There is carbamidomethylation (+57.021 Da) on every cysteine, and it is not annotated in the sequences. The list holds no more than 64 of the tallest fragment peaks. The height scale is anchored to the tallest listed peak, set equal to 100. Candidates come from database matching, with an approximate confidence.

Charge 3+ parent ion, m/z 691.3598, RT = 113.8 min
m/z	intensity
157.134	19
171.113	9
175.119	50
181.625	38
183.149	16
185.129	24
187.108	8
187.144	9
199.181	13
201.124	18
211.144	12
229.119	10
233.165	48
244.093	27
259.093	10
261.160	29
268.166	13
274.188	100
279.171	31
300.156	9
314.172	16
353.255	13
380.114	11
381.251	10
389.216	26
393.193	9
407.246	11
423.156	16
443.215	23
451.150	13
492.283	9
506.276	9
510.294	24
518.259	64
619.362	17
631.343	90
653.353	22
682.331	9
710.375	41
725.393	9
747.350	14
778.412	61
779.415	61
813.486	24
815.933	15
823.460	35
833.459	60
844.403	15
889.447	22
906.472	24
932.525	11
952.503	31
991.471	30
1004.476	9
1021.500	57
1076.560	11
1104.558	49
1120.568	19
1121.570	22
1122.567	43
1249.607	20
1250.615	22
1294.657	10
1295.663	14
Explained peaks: 157.134 (a2) | 171.113 (int. LG) | 175.119 (y1) | 183.149 (int. PL-CO) | 185.129 (b2) | 201.124 (int. EV-CO) | 211.144 (int. PL) | 229.119 (int. EV) | 233.165 (int. FL-CO) | 244.093 (int. DQ) | 259.093 (int. EE) | 261.160 (int. FL) | 268.166 (int. PLG) | 274.188 (y2) | 300.156 (int. GIE) | 314.172 (b3) | 381.251 (int. PLGI) | 389.216 (y3) | 443.215 (b4) | 510.294 (int. PLGIE) | 518.259 (y4) | 631.343 (y5) | 653.353 (b6) | 710.375 (b7) | 778.412 (y6) | 779.415 (y6 iso1) | 823.460 (b8) | 889.447 (y7-NH3) | 906.472 (y7) | 952.503 (b9) | 1004.476 (y8-NH3) | 1021.500 (y8) | 1120.568 (y9) | 1121.570 (y9 iso1) | 1249.607 (y10) | 1250.615 (y10 iso1) | 1294.657 (b12) | 1295.663 (b12 iso1)
Top hit: LAEEPLGIEVDQFLEDVR
Confidence in the match: 0.99
Runners-up: none
Modifications: none
Elemental formula: C92H146N22O32
Calculated mass: 2071.0474 Da
Error: +4.9 ppm
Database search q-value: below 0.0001
Neutral mass: 2071.058 Da

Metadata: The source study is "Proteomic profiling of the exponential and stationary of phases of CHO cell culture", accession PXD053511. Material from Cricetulus griseus was analysed. Sample conditions: strain: CHO-K1GS (non-antibody producing); material: cell pellet; medium: CD FortiCHO with 4 mM L-glutamine; treatment: cycloheximide before harvest; dose: 100 µg/ml for 5 min; time: 96 h (exponential phase). The sample was digested using trypsin. Precursors were fragmented using HCD; instrument: Orbitrap Eclipse.